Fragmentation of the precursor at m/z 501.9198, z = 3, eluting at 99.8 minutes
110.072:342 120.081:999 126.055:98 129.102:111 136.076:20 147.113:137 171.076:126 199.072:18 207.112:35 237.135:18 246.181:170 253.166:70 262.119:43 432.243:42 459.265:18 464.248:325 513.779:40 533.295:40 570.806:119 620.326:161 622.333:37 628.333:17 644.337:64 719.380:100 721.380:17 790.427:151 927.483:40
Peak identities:
immonium H	110.072
immonium F	120.081
y1-18	129.102
y1	147.113
b2-18	199.072
internal VH	237.135
y2	246.181
internal FN	262.119
y4	432.243
y9(2+)	464.248
y10(2+)	513.779
y5	533.295
y11(2+)	570.806
y6	620.326
y12(2+)	644.337
y8	790.427
y9	927.483
Ranked matches:
1. ESFNVHGISTGEVK - 99%
Precursor error: +0.7 ppm
Share of listed intensity explained: 84%
Backbone bonds with an ion: 10 of 13
Residues whose order the peaks leave open: E1-S2, G7-I8, G11-E12

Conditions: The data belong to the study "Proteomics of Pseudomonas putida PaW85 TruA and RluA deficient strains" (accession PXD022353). The sample was obtained from Pseudomonas putida KT2440. Sample details: strain: PaW85 (KT2440 isogenic); material: whole cells; genotype: wild type; medium: M9 glucose + casamino acids; time: mid-log phase. Proteolysis was carried out with trypsin. The data come from LTQ Orbitrap XL.